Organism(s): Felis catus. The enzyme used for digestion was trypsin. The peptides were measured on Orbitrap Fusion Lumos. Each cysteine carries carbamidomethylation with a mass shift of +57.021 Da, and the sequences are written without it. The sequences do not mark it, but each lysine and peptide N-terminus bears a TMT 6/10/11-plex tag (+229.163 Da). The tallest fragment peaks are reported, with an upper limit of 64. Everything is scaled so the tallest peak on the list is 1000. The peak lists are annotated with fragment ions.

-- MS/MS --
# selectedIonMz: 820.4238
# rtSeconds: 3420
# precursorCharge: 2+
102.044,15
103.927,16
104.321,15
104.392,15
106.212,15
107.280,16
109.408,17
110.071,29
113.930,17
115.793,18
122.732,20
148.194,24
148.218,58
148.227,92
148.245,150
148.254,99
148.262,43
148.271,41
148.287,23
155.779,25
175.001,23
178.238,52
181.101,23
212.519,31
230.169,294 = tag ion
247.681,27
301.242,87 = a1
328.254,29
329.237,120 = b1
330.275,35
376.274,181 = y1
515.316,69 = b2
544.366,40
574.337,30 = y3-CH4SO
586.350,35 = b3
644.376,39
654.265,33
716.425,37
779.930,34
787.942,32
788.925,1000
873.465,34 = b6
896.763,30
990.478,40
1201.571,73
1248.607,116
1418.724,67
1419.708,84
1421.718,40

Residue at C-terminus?
Lysine (K)

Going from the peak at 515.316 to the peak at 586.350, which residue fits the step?
gap=71.034; residue=alanine (A); residue mass=71.037

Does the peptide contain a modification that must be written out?
Yes. To be listed: oxidation on M8.

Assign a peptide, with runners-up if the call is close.
VWAGTEEM(ox)DK (99%)